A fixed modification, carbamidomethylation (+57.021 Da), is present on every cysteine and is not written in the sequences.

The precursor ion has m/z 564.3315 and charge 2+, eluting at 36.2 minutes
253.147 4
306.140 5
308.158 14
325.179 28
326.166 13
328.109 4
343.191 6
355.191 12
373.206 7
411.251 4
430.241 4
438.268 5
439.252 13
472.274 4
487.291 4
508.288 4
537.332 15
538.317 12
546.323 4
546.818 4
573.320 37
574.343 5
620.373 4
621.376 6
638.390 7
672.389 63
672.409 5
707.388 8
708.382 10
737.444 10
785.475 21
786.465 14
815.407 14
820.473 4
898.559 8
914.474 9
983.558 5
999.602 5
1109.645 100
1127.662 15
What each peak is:
* 373.206 = y3
* 472.274 = y4
* 573.320 = y5
* 672.389 = y6
* 785.475 = y7
* 898.559 = y8
* 999.602 = y9
* 355.191 = y3-H2O
* 326.166 = b3-NH3
* 438.268 = b4-H2O
* 439.252 = b4-NH3
* 537.332 = b5-H2O
* 538.317 = b5-NH3
* 638.390 = b6-H2O
* 737.444 = b7-H2O
* 1127.662 = precursor
Plausible peptides:
  QTLLVTVEPK 0.99
Modified residues: none; Formula: C51H90N12O16; Mass error: -10.0 ppm; Bond coverage: 7 of 9; Neutral mass: 1126.648 Da; Order not shown by the fragments: E8-K10

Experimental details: Digestion protease: trypsin.